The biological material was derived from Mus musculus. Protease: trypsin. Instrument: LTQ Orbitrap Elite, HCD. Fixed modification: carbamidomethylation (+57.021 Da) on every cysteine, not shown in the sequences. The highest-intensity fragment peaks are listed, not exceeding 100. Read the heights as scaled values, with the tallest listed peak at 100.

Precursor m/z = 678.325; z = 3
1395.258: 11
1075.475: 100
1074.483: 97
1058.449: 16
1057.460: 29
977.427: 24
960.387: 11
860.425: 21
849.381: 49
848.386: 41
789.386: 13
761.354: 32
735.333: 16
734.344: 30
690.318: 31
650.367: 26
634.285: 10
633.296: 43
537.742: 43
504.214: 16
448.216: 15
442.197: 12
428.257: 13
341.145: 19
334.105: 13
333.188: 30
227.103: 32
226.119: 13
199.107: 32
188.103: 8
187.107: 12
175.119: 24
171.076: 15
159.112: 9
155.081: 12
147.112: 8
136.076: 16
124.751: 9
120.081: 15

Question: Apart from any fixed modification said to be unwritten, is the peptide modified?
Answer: No modification to report.

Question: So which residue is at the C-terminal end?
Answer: Arginine, R.

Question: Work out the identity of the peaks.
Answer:
175.119	y1
333.188	y3
448.216	y4
633.296	y6
734.344	y7
848.386	y8
977.427	y9
1074.483	y10
537.742	y10++
187.107	b2
690.318	b7
789.386	b8
860.425	b9
960.387	y9-NH3
1057.460	y10-NH3
226.119	b3-H2O
159.112	a2
199.107	int PE-CO
227.103	int PE
334.105	int SMD
341.145	int PEN

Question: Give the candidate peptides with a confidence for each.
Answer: VSGISMDVAVPENTGQDSAR
ID confidence: 99%

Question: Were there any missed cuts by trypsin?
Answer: There are none.

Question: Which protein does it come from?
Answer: Basement membrane-specific heparan sulfate proteoglycan core protein (Hspg2, E9PZ16), residues 1102 to 1121.

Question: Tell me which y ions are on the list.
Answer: y1, y3, y4, y6, y7, y8, y9 and y10.

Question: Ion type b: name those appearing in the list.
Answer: b2, b7, b8 and b9.